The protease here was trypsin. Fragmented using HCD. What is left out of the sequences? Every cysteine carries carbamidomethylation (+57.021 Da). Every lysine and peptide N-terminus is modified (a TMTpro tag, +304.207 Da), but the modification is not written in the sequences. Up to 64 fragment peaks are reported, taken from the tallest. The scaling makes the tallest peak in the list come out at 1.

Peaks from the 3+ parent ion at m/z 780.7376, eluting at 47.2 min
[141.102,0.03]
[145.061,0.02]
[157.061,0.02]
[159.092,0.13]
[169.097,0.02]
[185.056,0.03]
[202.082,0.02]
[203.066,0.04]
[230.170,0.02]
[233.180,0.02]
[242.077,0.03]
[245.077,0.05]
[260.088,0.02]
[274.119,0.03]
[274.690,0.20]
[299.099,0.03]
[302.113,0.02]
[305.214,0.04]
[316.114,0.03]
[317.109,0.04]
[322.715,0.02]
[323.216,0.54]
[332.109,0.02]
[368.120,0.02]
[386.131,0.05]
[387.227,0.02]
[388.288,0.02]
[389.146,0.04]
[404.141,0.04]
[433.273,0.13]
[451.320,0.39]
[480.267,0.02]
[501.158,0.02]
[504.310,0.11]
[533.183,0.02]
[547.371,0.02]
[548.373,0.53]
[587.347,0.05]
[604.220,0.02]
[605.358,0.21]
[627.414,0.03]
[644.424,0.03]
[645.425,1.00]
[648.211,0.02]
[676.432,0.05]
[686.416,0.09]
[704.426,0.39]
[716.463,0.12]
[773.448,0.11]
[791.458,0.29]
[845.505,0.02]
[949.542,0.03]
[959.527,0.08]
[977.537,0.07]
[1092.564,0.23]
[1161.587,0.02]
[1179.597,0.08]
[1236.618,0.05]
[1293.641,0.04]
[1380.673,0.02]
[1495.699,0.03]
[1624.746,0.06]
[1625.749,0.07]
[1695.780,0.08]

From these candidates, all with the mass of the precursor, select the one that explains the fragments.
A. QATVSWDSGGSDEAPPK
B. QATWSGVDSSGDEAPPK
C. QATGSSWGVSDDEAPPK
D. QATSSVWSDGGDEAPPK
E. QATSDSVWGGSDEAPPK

Select A (QATVSWDSGGSDEAPPK). Count the b and y ions that match: 21 for A, 15 for B, 14 for C, 14 for D and 18 for E.

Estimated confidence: 99%
Peak identities: internal AP-CO = 141.102, internal SG = 145.061, imm(W) = 159.092, internal AP = 169.097, internal DS-H2O = 185.056, internal SGG = 202.082, internal DS = 203.066, internal DSG-H2O = 242.077, internal DE = 245.077, internal DSG = 260.088, internal SW = 274.119, y2++ = 274.690, internal WD = 302.113, cleaved tag = 305.214, internal DEA = 316.114, internal DSGG = 317.109, y3++ = 323.216, internal SDE = 332.109, internal SWD = 389.146, b1 = 433.273, y1 = 451.320, b2 = 504.310, y2 = 548.373, b3-H2O = 587.347, b3 = 605.358, y3-H2O = 627.414, y3 = 645.425, a4 = 676.432, b4-H2O = 686.416, b4 = 704.426, y4 = 716.463, b5-H2O = 773.448, b5 = 791.458, y5 = 845.505, a6 = 949.542, b6-H2O = 959.527, b6 = 977.537, b7 = 1092.564, b8 = 1179.597, b9 = 1236.618, b10 = 1293.641, b11 = 1380.673, b12 = 1495.699, b13 = 1624.746, b13 M+1 = 1625.749, b14 = 1695.780